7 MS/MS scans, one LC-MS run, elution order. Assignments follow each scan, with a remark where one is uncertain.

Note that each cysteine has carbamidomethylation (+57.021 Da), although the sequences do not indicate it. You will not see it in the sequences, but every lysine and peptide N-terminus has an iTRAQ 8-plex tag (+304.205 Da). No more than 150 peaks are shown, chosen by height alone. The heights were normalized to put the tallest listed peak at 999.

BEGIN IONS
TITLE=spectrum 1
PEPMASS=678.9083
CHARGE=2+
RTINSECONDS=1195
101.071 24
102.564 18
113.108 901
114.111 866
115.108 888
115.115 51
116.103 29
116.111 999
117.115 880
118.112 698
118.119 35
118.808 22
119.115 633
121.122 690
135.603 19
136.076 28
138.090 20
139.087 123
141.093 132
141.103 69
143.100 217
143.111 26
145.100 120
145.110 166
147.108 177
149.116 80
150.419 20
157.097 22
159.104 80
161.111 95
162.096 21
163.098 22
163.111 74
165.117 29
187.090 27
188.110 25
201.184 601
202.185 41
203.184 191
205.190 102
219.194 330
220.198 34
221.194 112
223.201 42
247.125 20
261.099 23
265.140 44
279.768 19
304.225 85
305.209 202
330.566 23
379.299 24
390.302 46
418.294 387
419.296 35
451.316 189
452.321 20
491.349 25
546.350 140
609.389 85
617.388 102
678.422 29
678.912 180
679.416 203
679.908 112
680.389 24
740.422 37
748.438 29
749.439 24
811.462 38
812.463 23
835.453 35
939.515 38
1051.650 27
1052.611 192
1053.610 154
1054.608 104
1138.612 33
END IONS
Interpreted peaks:
113.108,reporter
114.111,reporter
115.108,reporter
115.115,reporter
116.103,reporter
116.111,reporter
117.115,reporter
118.112,reporter
118.119,reporter
119.115,reporter
121.122,reporter
305.209,intact tag
390.302,a1
418.294,b1
419.296,b1 M+1
451.316,y1
452.321,y1 M+1
546.350,b3
609.389,y3
617.388,b4
740.422,y4
748.438,b5
749.439,b5 M+1
811.462,y5
812.463,y5 M+1
835.453,b6
939.515,y7
Proposed sequence: LAGAMSAK
ID confidence: good, 85%
Other contenders: none

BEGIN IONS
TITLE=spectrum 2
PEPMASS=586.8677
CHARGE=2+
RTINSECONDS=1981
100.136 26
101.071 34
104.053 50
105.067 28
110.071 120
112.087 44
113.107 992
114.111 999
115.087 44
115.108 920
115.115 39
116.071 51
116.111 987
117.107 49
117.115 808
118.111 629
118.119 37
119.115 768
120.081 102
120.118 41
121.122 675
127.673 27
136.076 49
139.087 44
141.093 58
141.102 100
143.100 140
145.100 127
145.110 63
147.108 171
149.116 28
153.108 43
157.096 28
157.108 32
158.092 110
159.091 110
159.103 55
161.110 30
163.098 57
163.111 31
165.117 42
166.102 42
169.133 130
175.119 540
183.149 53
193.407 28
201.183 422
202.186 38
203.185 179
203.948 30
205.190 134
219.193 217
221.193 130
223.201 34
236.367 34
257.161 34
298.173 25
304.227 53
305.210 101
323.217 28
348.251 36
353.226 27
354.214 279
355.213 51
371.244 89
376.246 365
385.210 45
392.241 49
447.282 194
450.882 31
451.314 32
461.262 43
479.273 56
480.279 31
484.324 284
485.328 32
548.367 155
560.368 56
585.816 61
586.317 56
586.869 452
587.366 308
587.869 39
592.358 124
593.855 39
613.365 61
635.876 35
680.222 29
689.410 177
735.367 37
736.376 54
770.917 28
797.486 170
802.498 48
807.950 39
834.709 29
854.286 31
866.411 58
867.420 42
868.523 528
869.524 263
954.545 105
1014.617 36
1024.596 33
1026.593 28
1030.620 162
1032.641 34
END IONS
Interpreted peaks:
112.087,immonium R-NH3
113.107,reporter
114.111,reporter
115.108,reporter
115.115,reporter
116.111,reporter
117.107,reporter
117.115,reporter
118.111,reporter
118.119,reporter
119.115,reporter
120.118,reporter
121.122,reporter
157.108,y1-H2O
158.092,y1-NH3
175.119,y1
257.161,y2-NH3
305.210,intact tag
348.251,a1
353.226,y3-H2O
354.214,y3-NH3
371.244,y3
376.246,b1
447.282,b2
484.324,y4
485.328,y4 M+1
560.368,b3
586.869,p++
587.366,p++ M+1
587.869,p++ M+2
613.365,y5
689.410,b4
797.486,y7
802.498,b5
Proposed sequence: AAIELPVR
ID confidence: fair, 80%
Other contenders: none

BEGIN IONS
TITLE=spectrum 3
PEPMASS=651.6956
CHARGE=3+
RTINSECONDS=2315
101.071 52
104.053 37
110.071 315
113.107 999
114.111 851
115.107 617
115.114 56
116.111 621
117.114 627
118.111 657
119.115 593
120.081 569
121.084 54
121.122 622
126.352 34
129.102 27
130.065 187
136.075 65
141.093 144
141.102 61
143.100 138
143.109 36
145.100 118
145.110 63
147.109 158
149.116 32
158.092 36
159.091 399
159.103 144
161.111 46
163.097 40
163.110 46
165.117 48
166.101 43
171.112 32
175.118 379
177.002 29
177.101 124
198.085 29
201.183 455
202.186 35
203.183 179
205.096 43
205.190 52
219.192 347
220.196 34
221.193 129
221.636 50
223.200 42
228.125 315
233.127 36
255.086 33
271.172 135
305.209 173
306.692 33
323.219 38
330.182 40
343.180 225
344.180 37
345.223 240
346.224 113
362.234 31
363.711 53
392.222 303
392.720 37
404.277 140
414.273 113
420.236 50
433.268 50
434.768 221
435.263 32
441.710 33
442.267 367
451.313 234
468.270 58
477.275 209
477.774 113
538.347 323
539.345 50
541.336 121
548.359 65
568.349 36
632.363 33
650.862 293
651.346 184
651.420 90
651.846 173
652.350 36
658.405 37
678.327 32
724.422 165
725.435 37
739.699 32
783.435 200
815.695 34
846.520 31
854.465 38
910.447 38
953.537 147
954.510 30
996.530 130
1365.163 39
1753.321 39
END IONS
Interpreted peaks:
110.071,immonium H
113.107,reporter
114.111,reporter
115.107,reporter
115.114,reporter
116.111,reporter
117.114,reporter
118.111,reporter
119.115,reporter
121.122,reporter
159.091,immonium W
221.636,b1++
271.172,b2++
305.209,intact tag
306.692,b3++
363.711,b5++
392.222,b6++
414.273,a1
442.267,b1
451.313,y1
468.270,b8-H2O++
477.275,b8++
477.774,b8++ M+1
538.347,y2
541.336,b2
724.422,y3
783.435,b6
953.537,b8
Proposed sequence: HVAGGGLGFEWSK
ID confidence: good, 95%
Other contenders: none

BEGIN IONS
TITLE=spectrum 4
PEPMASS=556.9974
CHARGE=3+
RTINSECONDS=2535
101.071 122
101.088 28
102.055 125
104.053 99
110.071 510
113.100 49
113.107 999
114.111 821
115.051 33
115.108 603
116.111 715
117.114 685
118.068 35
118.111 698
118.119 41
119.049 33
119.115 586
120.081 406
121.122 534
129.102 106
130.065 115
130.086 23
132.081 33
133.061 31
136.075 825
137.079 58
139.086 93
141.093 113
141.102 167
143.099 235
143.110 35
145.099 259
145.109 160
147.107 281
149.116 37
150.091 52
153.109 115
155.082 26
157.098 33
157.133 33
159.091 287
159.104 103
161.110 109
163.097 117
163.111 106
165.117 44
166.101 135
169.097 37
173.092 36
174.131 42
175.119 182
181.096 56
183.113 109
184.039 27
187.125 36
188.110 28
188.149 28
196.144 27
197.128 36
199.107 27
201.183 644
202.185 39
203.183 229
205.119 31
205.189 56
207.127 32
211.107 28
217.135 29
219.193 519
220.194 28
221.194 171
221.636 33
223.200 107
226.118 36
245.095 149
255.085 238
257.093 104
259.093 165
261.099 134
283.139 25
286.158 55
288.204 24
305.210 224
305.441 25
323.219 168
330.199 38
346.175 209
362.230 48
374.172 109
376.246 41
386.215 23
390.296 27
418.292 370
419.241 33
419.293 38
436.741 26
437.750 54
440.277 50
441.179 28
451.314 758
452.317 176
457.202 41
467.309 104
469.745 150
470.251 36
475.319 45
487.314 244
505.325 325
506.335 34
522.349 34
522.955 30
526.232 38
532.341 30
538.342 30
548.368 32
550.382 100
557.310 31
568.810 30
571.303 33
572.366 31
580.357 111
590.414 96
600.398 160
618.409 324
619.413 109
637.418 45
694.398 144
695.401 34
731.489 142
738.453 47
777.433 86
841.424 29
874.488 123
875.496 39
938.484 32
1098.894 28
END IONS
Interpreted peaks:
102.055,immonium E
104.053,immonium M
113.107,reporter
114.111,reporter
115.108,reporter
116.111,reporter
117.114,reporter
118.111,reporter
118.119,reporter
119.115,reporter
121.122,reporter
305.210,intact tag
390.296,a1
418.292,b1
419.293,b1 M+1
437.750,y5-CH4SO++
451.314,y1
452.317,y1 M+1
469.745,y5++
470.251,y5++ M+1
487.314,b2-H2O
505.325,b2
580.357,y2
590.414,a3
600.398,b3-H2O
618.409,b3
619.413,b3 M+1
694.398,y3
695.401,y3 M+1
731.489,b4
777.433,y4-CH4SO
841.424,y4
874.488,y5-CH4SO
875.496,y5-CH4SO M+1
938.484,y5
Proposed sequence: LSLIPM(+15.99)NEK
ID confidence: firm, 99%
Other contenders: none

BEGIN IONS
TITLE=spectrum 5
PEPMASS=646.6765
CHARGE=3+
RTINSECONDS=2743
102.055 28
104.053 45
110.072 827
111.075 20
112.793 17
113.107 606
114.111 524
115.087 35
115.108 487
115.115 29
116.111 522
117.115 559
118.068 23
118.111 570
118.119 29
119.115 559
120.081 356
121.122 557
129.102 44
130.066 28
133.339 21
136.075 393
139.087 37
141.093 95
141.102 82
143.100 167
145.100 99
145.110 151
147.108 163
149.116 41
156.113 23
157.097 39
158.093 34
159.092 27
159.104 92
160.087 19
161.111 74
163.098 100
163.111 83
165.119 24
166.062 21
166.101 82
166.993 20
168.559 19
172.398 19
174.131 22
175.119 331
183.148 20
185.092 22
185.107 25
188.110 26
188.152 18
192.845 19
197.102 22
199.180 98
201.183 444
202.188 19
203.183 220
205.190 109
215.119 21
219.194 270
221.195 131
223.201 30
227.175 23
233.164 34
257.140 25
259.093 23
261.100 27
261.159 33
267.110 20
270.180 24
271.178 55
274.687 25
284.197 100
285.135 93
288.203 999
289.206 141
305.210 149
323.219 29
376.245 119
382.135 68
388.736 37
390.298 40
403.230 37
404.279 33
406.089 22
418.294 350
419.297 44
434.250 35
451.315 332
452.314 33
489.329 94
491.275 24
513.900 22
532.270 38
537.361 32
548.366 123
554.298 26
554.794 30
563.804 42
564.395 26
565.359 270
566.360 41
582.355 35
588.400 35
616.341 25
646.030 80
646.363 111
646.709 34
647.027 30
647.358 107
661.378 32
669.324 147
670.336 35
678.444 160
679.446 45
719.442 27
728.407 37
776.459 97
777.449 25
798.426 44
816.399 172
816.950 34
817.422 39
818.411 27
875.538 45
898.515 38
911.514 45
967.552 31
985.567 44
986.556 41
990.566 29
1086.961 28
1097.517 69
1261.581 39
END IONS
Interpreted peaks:
102.055,immonium E
110.072,immonium H
111.075,immonium H M+1
113.107,reporter
114.111,reporter
115.108,reporter
115.115,reporter
116.111,reporter
117.115,reporter
118.111,reporter
118.119,reporter
119.115,reporter
121.122,reporter
136.075,immonium Y
158.093,y1-NH3
175.119,y1
233.164,FI-CO internal
257.140,HF-CO internal
261.159,FI internal
267.110,HE internal
271.178,y2-NH3
285.135,HF internal
288.203,y2
289.206,y2 M+1
305.210,intact tag
382.135,HED internal
390.298,a1
403.230,y3
418.294,b1
419.297,b1 M+1
532.270,y4
537.361,a2
565.359,b2
566.360,b2 M+1
669.324,y5
678.444,b3
679.446,b3 M+1
816.399,y6
898.515,b5
967.552,b6-H2O
985.567,b6
1097.517,y9
Proposed sequence: LFIYGSHFHEDIR
ID confidence: good, 95%
Other contenders: none

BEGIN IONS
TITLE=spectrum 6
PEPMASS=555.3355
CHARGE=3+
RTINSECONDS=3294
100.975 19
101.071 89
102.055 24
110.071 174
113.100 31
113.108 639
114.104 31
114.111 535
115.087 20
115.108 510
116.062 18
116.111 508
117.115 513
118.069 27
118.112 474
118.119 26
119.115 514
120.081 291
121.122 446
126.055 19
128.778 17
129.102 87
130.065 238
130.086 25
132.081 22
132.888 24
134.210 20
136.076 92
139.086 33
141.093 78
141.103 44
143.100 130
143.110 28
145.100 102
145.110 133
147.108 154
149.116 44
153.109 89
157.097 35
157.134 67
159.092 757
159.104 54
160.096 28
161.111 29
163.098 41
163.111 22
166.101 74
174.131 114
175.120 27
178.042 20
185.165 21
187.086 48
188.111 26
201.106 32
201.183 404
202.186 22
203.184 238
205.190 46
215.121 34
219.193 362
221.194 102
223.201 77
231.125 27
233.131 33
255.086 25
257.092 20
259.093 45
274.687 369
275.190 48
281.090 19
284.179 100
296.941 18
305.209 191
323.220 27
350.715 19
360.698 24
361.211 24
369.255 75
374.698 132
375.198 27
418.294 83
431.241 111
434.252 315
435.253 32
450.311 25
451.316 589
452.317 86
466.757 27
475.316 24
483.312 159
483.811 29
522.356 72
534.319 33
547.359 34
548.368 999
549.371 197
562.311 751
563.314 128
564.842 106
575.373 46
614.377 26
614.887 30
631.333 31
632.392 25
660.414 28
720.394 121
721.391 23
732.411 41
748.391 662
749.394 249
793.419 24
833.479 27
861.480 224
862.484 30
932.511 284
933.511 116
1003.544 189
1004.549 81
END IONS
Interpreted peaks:
101.071,immonium Q
102.055,immonium E
113.108,reporter
114.104,reporter
114.111,reporter
115.108,reporter
116.111,reporter
117.115,reporter
118.112,reporter
118.119,reporter
119.115,reporter
121.122,reporter
159.092,immonium W
160.096,immonium W M+1
274.687,y2++
275.190,y2++ M+1
305.209,intact tag
434.252,b1
435.253,b1 M+1
451.316,y1
452.317,y1 M+1
534.319,a2
548.368,y2
549.371,y2 M+1
562.311,b2
563.314,b2 M+1
720.394,a3
721.391,a3 M+1
748.391,b3
749.394,b3 M+1
833.479,a4
861.480,b4
862.484,b4 M+1
932.511,b5
933.511,b5 M+1
1003.544,b6
1004.549,b6 M+1
Proposed sequence: EQWLAALPK
ID confidence: firm, 98%
Other contenders: none

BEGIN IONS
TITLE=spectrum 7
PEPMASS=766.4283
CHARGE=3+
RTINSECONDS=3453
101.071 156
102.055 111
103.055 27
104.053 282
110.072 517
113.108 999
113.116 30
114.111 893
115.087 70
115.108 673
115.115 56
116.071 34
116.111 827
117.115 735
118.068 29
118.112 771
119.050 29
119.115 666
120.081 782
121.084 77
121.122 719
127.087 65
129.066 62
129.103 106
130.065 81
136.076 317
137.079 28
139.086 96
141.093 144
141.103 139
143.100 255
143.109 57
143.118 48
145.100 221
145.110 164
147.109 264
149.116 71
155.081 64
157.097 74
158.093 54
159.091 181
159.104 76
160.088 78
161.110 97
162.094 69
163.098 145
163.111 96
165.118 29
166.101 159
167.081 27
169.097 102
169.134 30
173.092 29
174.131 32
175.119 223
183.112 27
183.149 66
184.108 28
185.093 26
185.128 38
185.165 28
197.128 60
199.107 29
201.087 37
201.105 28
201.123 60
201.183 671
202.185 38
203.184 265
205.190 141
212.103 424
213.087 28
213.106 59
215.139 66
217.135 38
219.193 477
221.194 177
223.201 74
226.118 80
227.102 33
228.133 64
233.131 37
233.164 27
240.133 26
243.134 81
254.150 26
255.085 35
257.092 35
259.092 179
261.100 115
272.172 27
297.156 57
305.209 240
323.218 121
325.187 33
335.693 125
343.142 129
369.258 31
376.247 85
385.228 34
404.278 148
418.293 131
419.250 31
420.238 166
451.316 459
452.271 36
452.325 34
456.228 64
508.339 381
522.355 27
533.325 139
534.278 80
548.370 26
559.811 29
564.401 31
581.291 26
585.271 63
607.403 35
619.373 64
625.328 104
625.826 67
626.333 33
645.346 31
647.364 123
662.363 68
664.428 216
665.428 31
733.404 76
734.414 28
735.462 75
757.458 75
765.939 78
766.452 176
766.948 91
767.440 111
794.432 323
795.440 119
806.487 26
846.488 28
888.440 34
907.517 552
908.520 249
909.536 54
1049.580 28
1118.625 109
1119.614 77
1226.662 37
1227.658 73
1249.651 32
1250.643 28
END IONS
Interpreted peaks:
102.055,immonium E
104.053,immonium M
113.108,reporter
113.116,reporter
114.111,reporter
115.108,reporter
115.115,reporter
116.111,reporter
117.115,reporter
118.112,reporter
119.115,reporter
121.122,reporter
228.133,AGV internal
305.209,intact tag
325.187,LPN internal
343.142,PNM internal
420.238,b1
451.316,y1
456.228,LPNM internal
508.339,y2
534.278,b2
585.271,PNMLE internal
607.403,y3
619.373,a3
647.364,b3
664.428,y4
665.428,y4 M+1
735.462,y5
794.432,b4
795.440,b4 M+1
907.517,b5
908.520,b5 M+1
1118.625,b7
1249.651,b8
Proposed sequence: DNLFLPNMLEAAGVGK
ID confidence: firm, 99%
Other contenders: none

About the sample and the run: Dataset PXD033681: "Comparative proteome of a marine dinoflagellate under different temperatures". The sample comes from Prorocentrum donghaiense. The study asks how temperature changes the proteome of the marine dinoflagellate Prorocentrum donghaiense. Cultures were acclimated semi-continuously at 19, 22, 25 and 28 °C, and two biological replicates per temperature were combined in one iTRAQ 8-plex set that was fractionated before LC-MS/MS. Proteins were cut into peptides with trypsin. Instrument and fragmentation method: Q Exactive, HCD.